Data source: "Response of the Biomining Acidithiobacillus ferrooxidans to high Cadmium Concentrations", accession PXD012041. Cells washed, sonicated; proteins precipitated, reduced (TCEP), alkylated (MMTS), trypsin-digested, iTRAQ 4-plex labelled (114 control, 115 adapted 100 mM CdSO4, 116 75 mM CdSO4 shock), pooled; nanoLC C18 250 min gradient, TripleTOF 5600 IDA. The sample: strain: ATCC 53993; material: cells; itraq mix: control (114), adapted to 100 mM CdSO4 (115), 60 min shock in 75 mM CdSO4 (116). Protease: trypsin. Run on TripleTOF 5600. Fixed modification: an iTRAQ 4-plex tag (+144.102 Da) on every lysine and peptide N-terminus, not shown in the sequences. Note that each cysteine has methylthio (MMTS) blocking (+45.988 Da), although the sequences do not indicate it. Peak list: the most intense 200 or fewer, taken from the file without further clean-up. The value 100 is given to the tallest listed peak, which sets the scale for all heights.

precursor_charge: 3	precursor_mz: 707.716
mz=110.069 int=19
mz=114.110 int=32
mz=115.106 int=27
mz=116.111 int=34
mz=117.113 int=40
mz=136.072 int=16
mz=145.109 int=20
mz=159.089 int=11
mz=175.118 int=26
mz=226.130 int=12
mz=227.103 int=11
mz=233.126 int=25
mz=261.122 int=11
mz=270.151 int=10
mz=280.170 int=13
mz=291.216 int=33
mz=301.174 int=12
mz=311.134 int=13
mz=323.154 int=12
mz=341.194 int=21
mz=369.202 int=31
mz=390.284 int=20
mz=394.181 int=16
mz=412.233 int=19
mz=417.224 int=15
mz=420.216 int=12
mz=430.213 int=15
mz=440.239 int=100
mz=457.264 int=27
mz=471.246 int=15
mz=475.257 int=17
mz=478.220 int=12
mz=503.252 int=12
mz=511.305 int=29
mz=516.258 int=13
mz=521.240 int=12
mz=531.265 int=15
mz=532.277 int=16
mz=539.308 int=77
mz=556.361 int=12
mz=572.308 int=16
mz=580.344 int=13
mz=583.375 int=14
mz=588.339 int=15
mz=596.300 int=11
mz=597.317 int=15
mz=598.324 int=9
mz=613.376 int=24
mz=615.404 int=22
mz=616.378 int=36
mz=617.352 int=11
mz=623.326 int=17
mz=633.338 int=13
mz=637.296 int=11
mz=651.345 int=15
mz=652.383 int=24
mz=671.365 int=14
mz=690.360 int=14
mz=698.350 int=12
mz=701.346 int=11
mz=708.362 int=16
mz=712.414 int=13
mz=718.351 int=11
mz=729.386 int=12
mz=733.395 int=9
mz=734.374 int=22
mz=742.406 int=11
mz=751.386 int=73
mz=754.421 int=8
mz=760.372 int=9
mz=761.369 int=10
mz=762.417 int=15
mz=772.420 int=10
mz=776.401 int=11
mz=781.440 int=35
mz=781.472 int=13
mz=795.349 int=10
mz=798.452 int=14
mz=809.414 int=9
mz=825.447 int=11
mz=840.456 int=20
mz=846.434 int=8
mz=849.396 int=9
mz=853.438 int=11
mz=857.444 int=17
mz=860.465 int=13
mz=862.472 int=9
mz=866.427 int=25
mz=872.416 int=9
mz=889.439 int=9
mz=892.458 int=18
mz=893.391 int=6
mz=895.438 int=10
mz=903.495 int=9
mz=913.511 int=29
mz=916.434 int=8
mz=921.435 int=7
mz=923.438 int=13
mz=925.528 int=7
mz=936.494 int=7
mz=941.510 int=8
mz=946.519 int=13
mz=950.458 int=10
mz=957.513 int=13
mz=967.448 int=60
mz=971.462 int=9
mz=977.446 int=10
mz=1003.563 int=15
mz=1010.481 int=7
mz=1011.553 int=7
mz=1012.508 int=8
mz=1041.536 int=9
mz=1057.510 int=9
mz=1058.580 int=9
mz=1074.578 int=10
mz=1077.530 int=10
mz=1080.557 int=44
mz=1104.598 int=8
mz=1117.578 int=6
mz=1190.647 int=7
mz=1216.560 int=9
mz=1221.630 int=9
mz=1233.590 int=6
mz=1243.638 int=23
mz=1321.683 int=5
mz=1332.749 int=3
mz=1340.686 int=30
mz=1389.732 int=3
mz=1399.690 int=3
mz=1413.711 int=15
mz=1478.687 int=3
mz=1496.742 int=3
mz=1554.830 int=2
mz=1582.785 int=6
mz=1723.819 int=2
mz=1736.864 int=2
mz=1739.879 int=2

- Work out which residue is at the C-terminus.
  R, that is, arginine.

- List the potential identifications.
    SHAVIEPYLTDQWYVR 0.90

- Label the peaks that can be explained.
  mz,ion
110.069,Imm-H
114.110,reporter
115.106,reporter
116.111,reporter
117.113,reporter
145.109,cleaved tag
159.089,Imm-W
175.118,y1
369.202,b2
420.216,y3-NH3
440.239,b3
475.257,int. PYLT
503.252,int. IEPY
539.308,b4
623.326,y4
652.383,b5
734.374,y5-NH3
751.386,y5
781.440,b6
849.396,y6-NH3
860.465,b7-H2O
866.427,y6
936.494,y15-H2O++
950.458,y7-NH3
967.448,y7
1041.536,b8
1080.557,y8
1243.638,y9
1340.686,y10
1582.785,y12

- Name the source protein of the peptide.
  Valine--tRNA ligase (valS, A0A2W1KKC5), residues 360 to 375.

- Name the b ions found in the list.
  b2, b3, b4, b5, b6 and b8.

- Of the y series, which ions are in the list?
  y1, y4, y5, y6, y7, y8, y9, y10 and y12.

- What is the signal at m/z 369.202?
  The ion at m/z 369.202 is b2, corresponding to the first 2 residues (SH), charge 1+.